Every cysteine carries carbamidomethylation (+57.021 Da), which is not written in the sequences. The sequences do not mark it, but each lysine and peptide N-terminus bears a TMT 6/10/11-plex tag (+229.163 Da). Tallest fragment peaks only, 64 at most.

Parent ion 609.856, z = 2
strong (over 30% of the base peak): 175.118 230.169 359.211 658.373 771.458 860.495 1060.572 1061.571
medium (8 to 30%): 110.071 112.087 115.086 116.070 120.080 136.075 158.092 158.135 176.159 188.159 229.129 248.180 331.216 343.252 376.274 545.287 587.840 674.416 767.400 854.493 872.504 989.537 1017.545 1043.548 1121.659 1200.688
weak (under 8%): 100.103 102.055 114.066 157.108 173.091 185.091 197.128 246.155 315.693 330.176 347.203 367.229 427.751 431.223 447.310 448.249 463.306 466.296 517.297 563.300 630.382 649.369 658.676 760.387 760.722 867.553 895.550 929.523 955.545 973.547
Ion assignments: 175.118 [y1], 246.155 [y2], 347.203 [y3], 448.249 [y4], 674.416 [y6], 860.495 [y7], 359.211 [b1], 545.287 [b2], 658.373 [b3], 771.458 [b4], 872.504 [b5], 973.547 [b6], 157.108 [y1-H2O], 158.092 [y1-NH3], 229.129 [y2-NH3], 330.176 [y3-NH3], 431.223 [y4-NH3], 854.493 [b5-H2O], 955.545 [b6-H2O], 331.216 [a1], 517.297 [a2], 630.382 [a3], 173.091 [int(TA)], 102.055 [immonium E], 112.087 [immonium R-NH3], 230.169 [tag ion]
Peptide candidates: {"EWLLTTAR": "near certain, 99%"}
Modifications: only the fixed ones; Molecular formula: C53[13C]4H92N13[15N]O15; Explained intensity: 51%; Protein match: Uncharacterized protein (NEMVEDRAFT_v1g212637, A7SI56); Position in protein: 52-59; Organism: Nematostella vectensis; Precursor neutral mass: 1217.697 Da

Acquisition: This sample is of Nematostella vectensis origin. Sample conditions: material: decellularized mesoglea (extracellular matrix). The sample was digested using trypsin. Instrument = Q Exactive.